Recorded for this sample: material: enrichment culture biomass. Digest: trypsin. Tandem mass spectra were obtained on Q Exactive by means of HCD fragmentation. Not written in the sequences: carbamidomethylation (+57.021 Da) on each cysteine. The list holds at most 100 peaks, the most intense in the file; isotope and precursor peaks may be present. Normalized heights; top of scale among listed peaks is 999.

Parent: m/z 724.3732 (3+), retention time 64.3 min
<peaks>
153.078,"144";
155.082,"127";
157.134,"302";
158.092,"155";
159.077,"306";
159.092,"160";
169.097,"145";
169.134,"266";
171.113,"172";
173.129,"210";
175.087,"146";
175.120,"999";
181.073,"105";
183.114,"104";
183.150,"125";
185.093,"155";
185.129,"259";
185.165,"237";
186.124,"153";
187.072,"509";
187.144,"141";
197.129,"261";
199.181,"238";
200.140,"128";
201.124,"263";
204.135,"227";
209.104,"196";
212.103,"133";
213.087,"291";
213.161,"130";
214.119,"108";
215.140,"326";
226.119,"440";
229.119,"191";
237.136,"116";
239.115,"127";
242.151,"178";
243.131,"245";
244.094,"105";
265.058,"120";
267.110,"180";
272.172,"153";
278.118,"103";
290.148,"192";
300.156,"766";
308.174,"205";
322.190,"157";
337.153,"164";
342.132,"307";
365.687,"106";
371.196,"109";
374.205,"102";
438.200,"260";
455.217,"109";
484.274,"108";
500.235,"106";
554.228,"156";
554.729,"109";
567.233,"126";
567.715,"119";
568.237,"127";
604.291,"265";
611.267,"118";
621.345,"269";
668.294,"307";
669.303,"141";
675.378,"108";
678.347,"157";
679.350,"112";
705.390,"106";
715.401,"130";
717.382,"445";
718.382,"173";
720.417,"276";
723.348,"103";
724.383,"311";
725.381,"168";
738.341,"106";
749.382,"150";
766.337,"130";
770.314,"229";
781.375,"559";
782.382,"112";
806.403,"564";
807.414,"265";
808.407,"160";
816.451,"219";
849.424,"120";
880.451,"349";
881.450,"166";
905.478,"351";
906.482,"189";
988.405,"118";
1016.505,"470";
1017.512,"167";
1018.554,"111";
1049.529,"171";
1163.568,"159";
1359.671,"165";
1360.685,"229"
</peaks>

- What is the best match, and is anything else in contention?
  DALLAHVAEENKVITESM(ox)GK 99%

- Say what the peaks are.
  300.156 -> b_3; 781.375 -> y_7; 187.072 -> b_2; 717.382 -> y_7-CH4SO; 880.451 -> y_8; 668.294 -> y_6; 159.077 -> a_2; 720.417 -> b_7; 621.345 -> b_6; 604.291 -> y_6-CH4SO; 438.200 -> y_4; 204.135 -> y_2; 816.451 -> y_8-CH4SO; 308.174 -> int(AHV); 718.382 -> y_7-CH4SO M+1; 1049.529 -> b_10; 881.450 -> y_8 M+1; 1163.568 -> b_11; 322.190 -> int(LAH); 186.124 -> y_2-H2O; 669.303 -> y_6 M+1; 567.233 -> y_5; 782.382 -> y_7 M+1; 484.274 -> b_5; 374.205 -> y_4-CH4SO

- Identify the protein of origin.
  Hemerythrin-like domain-containing protein (KsCSTR_33310, Q1Q4G9, Kuenenia stuttgartiensis), residues 39 to 58.

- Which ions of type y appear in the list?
  y2, y4, y5, y6, y7 and y8.

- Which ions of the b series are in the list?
  b2, b3, b5, b6, b7, b10 and b11.

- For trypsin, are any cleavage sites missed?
  Missed cleavages: 1; C-terminal to K12.